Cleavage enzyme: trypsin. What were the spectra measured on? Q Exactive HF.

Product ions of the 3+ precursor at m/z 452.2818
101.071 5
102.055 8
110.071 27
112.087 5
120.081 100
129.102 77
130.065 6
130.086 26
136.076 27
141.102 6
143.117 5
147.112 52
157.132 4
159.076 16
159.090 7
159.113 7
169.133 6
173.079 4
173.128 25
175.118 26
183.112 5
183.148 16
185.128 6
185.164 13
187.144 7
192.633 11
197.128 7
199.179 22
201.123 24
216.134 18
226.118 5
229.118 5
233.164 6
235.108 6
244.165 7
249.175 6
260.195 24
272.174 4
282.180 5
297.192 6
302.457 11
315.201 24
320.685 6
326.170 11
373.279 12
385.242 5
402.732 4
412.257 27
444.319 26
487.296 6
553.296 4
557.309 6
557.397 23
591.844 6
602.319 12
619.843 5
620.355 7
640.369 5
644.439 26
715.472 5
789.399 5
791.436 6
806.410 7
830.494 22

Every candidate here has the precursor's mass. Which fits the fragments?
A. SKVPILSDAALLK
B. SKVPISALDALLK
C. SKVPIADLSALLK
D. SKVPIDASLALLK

D.

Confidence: high, 99%
Peak labels: 129.102 [y1-H2O], 130.086 [y1-NH3], 147.112 [y1], 187.144 [y3^2], 216.134 [b2], 260.195 [y2], 297.192 [b3-H2O], 315.201 [b3], 320.685 [b6^2], 326.170 [PID internal], 373.279 [y3], 385.242 [SLAL internal], 412.257 [b4], 444.319 [y4], 557.397 [y5], 640.369 [b6], 644.439 [y6], 715.472 [y7], 830.494 [y8]